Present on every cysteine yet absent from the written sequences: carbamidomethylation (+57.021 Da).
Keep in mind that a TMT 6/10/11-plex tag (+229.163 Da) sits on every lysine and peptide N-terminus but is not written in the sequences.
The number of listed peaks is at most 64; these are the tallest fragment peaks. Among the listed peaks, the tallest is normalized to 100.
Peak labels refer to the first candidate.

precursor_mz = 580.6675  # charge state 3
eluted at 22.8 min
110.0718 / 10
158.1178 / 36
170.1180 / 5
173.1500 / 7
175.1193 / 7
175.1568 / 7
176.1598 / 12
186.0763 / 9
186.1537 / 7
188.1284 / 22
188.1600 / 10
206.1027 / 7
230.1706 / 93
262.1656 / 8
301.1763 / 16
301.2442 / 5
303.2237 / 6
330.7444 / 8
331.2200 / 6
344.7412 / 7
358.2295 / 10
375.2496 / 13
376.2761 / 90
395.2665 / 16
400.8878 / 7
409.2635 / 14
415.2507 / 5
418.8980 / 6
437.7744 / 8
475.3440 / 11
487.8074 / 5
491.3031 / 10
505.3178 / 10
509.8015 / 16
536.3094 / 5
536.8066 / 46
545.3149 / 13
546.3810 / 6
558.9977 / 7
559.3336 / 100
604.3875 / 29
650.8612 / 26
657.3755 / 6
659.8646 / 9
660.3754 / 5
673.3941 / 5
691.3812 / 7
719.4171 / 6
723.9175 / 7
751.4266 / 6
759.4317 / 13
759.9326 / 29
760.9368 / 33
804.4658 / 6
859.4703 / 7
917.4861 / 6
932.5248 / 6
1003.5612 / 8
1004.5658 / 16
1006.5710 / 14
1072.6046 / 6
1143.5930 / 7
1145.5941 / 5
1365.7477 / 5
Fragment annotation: {"376.2761": "y1", "491.3031": "y2", "604.3875": "y3", "719.4171": "y4", "331.2200": "b1", "344.7412": "b2++", "409.2635": "b3++", "437.7744": "b4++", "859.4703": "y6-CH4SO", "1003.5612": "b5-H2O", "1072.6046": "b6-CH4SO", "303.2237": "a1", "559.3336": "p-CH4SO+++", "230.1706": "tag ion"}
Candidates:
* TKEGM(+15.99)DLDK (very strong)
Mods: oxidation on M5
Elemental formula: C66[13C]12H133N14[15N]3O24S
Theoretical neutral mass: 1738.9744 Da
Mass error: +3.6 ppm
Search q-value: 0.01
Source protein: F-box only protein 40 (Fbxo40, P62932)
Location: 207-215
Taxon: Mus musculus
Observed mass: 1738.981 Da
Stretches of unproven order: none

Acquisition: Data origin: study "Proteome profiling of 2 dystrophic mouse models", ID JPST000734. The sample was taken from Mus musculus. Digestion was done with trypsin. Precursors were fragmented using HCD; instrument: Q Exactive.